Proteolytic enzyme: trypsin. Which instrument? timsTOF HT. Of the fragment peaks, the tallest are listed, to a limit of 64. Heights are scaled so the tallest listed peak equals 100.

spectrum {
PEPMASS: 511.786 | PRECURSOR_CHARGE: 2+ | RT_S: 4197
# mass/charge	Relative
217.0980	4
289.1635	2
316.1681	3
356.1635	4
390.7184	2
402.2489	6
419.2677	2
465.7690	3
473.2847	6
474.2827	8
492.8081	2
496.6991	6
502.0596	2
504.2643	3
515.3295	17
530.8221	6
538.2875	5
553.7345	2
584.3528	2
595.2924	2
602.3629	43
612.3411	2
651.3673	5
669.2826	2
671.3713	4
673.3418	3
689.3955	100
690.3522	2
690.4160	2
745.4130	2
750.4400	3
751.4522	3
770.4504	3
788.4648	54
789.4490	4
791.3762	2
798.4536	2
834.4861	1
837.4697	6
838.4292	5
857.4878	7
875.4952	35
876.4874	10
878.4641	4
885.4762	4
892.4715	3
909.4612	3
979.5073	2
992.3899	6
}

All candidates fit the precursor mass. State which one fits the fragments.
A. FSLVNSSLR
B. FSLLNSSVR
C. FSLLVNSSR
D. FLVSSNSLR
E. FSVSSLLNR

Answer: E

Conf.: 0.99
Interpreted peaks: 217.0980 b2-H2O | 289.1635 y2 | 316.1681 b3-H2O | 402.2489 y3 | 515.3295 y4 | 584.3528 y5-H2O | 602.3629 y5 | 689.3955 y6 | 770.4504 y7-H2O | 788.4648 y7 | 857.4878 y8-H2O | 875.4952 y8